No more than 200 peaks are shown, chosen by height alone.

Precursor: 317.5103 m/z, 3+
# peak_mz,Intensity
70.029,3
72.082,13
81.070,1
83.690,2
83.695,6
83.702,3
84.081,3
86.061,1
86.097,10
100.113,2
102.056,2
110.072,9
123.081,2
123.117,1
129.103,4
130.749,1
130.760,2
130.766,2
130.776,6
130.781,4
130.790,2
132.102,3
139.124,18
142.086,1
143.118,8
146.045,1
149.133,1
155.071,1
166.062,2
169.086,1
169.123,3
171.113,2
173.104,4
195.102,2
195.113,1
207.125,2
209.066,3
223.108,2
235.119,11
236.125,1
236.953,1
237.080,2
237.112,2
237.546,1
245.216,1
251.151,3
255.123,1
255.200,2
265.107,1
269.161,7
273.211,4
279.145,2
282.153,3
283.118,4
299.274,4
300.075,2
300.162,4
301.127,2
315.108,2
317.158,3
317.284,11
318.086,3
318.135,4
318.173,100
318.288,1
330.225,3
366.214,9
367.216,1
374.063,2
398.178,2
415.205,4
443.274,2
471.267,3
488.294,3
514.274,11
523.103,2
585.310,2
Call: AVRGSNPHL, firm, 99%
Mods: none; Chemical formula: C40H67N15O12; Theoretical neutral mass: 949.5094 Da; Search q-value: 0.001; Protein: Extended synaptotagmin-1 (ESYT1, Q9BSJ8); Protein positions: 168-176; Protein's organism: Homo sapiens; Order not shown by the fragments: A1-V2, R3-S5
Ions assigned: {"132.102": "y1", "269.161": "y2", "366.214": "y3", "171.113": "b2", "471.267": "b5", "585.310": "b6", "251.151": "y2-18", "143.118": "a2", "443.274": "a5", "415.205": "RGSN internal", "72.082": "imm(V)", "86.097": "imm(L/I)", "110.072": "imm(H)", "367.216": "y3 isotope"}

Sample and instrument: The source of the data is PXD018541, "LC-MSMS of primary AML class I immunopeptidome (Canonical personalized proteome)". Sample from Homo sapiens. No protease step here; the peptides were measured undigested. For these measurements the instrument was Q Exactive HF.